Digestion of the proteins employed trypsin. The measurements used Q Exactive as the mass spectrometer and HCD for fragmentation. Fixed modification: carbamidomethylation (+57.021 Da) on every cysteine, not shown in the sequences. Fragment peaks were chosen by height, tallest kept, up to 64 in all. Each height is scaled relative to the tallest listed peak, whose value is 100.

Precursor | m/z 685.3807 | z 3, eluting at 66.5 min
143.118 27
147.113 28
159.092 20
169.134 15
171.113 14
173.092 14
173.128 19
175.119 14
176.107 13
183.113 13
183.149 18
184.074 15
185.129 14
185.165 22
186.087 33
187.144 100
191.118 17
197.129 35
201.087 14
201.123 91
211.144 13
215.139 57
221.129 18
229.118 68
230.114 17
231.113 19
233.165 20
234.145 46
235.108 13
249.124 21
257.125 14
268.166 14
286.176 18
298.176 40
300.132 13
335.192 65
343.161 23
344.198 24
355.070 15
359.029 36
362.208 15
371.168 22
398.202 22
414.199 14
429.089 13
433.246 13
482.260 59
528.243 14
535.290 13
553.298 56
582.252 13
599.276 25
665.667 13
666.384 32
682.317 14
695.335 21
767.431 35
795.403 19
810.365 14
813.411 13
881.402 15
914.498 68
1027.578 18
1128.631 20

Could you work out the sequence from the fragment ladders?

Precursor at m/z 685.3807 and 3+, hence neutral mass 2053.120 Da.

y series, reading in from the C-terminus, initial value water plus a proton (19.018):
y1 147.113: +128.095 = K
y2 234.145: +87.032 = S
y3 335.192: +101.047 = T
y4 482.260: +147.068 = F
y5 553.298: +71.038 = A
y6 666.384: +113.086 = L/I
y7 767.431: +101.047 = T
y8 914.498: +147.067 = F
y9 1027.578: +113.080 = L/I
y10 1128.631: +101.053 = T
Interval from the last y ion to the full peptide (MH+): 925.50 = residues left unassigned

b series from the N-terminal end, starting value H+ (1.007):
b2 229.118: +228.111 = a gap that fits D + L/I, or E + V, or M + P (order open)
b3 343.161: +114.043 = N
b4 414.199: +71.038 = A
b5 528.243: +114.044 = N
b6 599.276: +71.033 = A
b8 813.411: +214.135 = a gap that fits L/I + T (order open)

Across the two ladders, b 813.411 to the complement of y 1128.631: 113.09 = L/I

Combined: [gap 228.111]NANA[gap 214.135]LTLFTLAFTSK. These steps give only the mass of each gap. Leu and Ile weigh the same, so both are written L.

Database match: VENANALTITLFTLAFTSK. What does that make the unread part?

VE accounts for the 228.111 gap (calc. 228.111).
LT accounts for the 214.135 gap (calc. 214.132).
The peptide's calculated mass is 2053.110 Da.

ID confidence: confident, 99%
What each peak is:
147.113: y1
185.129: AL internal
186.087: NA internal
187.144: LT-28 internal
197.129: LT-18 internal
201.123: a2
215.139: LT internal
221.129: FT-28 internal
229.118: b2
231.113: FT-18 internal
234.145: y2
249.124: FT internal
257.125: ANA internal
268.166: ALT-18 internal
286.176: ALT internal
300.132: NAN internal
335.192: y3
343.161: b3
344.198: TLF-18 internal
362.208: TLF internal
371.168: NANA internal
414.199: b4
433.246: FTLA internal
482.260: y4
528.243: b5
535.290: y5-18
553.298: y5
582.252: b6-17
599.276: b6
666.384: y6
695.335: b7-17
767.431: y7
795.403: b8-18
813.411: b8
914.498: y8
1027.578: y9
1128.631: y10